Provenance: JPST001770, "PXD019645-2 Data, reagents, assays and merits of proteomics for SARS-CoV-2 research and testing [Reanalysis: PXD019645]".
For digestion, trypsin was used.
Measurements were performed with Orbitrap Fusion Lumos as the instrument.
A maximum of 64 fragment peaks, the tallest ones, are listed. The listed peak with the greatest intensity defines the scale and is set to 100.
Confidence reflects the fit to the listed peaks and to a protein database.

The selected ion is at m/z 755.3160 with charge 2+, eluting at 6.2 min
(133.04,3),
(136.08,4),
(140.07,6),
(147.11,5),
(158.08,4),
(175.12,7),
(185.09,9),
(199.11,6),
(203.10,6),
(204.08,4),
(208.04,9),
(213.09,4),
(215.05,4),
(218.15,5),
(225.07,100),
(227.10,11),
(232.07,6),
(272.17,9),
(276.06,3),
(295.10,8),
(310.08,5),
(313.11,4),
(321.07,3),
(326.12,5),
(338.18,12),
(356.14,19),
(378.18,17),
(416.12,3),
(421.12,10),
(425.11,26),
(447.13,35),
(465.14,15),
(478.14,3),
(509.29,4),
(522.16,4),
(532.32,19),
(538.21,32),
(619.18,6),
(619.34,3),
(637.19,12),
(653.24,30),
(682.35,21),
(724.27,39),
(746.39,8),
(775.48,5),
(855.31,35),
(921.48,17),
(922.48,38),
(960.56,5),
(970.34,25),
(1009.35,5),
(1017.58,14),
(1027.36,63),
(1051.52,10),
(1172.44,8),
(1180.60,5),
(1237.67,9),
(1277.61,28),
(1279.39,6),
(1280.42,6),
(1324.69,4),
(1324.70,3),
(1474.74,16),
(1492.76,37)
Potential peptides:
1. DRGDAYYDTDYR, 0.60
Peak assignments: y2 = 338.18, b10 = 1172.44, y1 = 175.12, imm(Y) = 136.08